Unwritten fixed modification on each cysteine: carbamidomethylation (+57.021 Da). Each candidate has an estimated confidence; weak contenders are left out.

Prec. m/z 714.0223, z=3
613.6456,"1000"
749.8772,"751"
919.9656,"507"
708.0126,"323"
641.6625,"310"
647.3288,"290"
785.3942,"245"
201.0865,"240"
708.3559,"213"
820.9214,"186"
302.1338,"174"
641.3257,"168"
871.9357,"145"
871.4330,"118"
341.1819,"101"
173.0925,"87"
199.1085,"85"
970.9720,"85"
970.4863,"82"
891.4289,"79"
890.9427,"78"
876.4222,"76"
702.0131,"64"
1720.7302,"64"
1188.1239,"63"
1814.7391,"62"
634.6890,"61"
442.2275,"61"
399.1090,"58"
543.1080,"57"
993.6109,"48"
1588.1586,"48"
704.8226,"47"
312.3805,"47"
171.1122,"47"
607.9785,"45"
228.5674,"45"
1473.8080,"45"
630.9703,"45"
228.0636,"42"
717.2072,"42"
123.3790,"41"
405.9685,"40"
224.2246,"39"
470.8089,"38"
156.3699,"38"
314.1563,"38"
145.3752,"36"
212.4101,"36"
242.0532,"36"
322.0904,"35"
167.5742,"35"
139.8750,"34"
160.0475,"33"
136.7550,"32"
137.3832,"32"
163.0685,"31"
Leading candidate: AETPTAAPPQISEEEASQRK
Confidence: strong
Mods: none
Elemental formula: C89H146N26O35
Calculated monoisotopic mass: 2139.0444 Da
Mass error: +0.3 ppm
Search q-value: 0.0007
Protein match: Eukaryotic translation initiation factor 4 gamma (tif471, Q10475)
Protein positions: 507-526
Protein's organism: Schizosaccharomyces pombe
Assignments:
internal TP-CO	171.11
a2	173.09
internal TP	199.11
b2	201.09
b3	302.13
internal PTAA	341.18
y17³⁺	613.65
y18³⁺	647.33
p-H2O³⁺	708.01
y13²⁺	749.88
y14²⁺	785.39
y16²⁺	871.43
y16²⁺ 13C	871.94
y17²⁺	919.97
y18²⁺	970.49

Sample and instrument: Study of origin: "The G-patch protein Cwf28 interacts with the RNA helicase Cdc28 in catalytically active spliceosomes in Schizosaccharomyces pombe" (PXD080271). Sample species: Schizosaccharomyces pombe. Conditions of this sample: strain: h- cwf28-TAP::KanMX4; genotype: Cwf28 C-terminally TAP-tagged; material: tandem affinity purification eluate from cells; treatment: bait: Cwf28-TAP; medium: YE + 5S, 32 °C; extract: tandem affinity purification, tryptic digest. The proteins underwent trypsin digestion. The mass spectrometer used was LTQ Orbitrap Elite, with HCD as the fragmentation method.